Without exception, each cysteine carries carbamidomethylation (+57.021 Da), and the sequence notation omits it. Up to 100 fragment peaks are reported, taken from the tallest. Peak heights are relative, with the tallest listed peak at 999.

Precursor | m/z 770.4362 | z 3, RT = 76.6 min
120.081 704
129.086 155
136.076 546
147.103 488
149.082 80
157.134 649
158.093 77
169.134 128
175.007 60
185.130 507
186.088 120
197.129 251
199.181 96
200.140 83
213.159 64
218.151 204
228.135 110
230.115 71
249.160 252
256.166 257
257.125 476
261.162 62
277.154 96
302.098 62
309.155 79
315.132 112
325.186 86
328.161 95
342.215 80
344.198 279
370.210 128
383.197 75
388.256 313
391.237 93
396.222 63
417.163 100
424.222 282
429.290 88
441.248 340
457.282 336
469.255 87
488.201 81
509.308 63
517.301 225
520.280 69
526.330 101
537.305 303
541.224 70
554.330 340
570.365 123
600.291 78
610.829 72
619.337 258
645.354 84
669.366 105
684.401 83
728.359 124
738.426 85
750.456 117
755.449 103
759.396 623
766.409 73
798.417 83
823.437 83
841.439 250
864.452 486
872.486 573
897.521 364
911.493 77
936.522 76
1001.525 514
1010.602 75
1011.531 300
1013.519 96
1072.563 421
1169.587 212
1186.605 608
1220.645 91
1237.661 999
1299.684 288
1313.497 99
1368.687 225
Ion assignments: 120.081: imm(F), 157.134: a_2, 158.093: int AN-CO, 169.134: int PV-CO, 185.130: b_2, 186.088: int AN, 197.129: int PV, 200.140: y_2-H2O, 218.151: y_2, 228.135: int NI, 256.166: b_3, 257.125: int AAN, 261.162: int FL, 315.132: int NAE, 325.186: int NIP, 344.198: int PVF, 370.210: int IAAN, 388.256: y_4, 396.222: int ANIP, 424.222: b_5-NH3, 441.248: b_5, 457.282: int IPVF, 517.301: y_5, 537.305: b_6-NH3, 554.330: b_6, 570.365: int PVFLI, 645.354: y_6, 750.456: b_8, 759.396: y_7, 872.486: y_8, 897.521: b_9, 1001.525: y_9, 1010.602: b_10, 1072.563: y_10, 1169.587: y_11-NH3, 1186.605: y_11, 1299.684: y_12
First choice: AIAANIPVFLINAEINQEGLAK [0.99]
Theoretical neutral mass: 2308.2791 Da | Error: +3.3 ppm | Explained intensity: 60% | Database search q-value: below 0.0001 | Protein: RbsB-2, ribose ABC transporter, periplasmic D-ribose-binding protein (rbsB-2, Q578Y0) | Protein's organism: Brucella abortus

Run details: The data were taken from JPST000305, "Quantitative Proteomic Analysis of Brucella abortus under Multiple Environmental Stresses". Sampled organism(s): Brucella abortus. Cleaved with trypsin. Measured on Q Exactive.